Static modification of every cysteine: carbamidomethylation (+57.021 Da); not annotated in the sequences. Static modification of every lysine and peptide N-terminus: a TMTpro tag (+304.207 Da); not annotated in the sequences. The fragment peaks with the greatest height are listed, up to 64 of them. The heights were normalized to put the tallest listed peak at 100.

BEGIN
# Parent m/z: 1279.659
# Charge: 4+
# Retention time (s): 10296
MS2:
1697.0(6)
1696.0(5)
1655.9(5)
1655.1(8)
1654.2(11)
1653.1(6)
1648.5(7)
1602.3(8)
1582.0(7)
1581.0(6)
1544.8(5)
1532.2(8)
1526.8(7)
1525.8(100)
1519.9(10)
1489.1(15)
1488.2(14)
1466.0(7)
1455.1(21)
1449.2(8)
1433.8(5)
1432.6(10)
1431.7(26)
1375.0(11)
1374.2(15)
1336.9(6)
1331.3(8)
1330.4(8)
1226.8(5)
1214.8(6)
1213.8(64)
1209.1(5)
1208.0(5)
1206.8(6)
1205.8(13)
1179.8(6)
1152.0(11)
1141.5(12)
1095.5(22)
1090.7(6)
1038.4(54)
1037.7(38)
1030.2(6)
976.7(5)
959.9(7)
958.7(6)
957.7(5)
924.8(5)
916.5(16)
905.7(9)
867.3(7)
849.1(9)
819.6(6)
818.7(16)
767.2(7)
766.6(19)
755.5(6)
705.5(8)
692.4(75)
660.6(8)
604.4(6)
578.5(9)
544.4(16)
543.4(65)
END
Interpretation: LWTLSANDMEDDSMDLIDSDELLDPEDLKKPDPASLR
Match confidence: confident, 99%
Also possible: nothing close
PTMs: only the fixed ones
Elemental formula: C203[13C]21H359N47[15N]6O77S2
Theoretical neutral mass: 5114.5773 Da
Backbone bonds with an ion: 23 of 36
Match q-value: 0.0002
Protein: Anamorsin (CIAPIN1, Q6FI81)
Protein positions: 197-233
Observed mass: 5114.607 Da
Fragment annotation: y5 (543.4), y7 (755.5), y10^2 (867.3), y11^2 (924.8), y13^2 (1037.7), y14^2 (1095.5), y15^2 (1152.0), y18^2 (1330.4), y19^2 (1374.2), y19^3 (916.5), y20^2 (1431.7), y21^2 (1488.2), y22^3 (1030.2), b2 (604.4), b3 (705.5), b4 (818.7), b5 (905.7), b6 (976.7), b7 (1090.7), b8 (1205.8), b9 (1336.9), b10 (1466.0), b11 (1581.0), b12 (1696.0), b6-H2O (958.7), y5 iso1 (544.4), b4 iso1 (819.6), b8 iso1 (1206.8), b11 iso1 (1582.0)

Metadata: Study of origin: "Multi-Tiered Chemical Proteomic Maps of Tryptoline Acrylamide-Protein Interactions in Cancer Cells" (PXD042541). Origin (species): Homo sapiens. Recorded for this sample: strain: Ramos; material: cells. Digestion enzyme: trypsin. Spectra were acquired by CID fragmentation. MS2 resolution: low (0.5 m/z tolerance).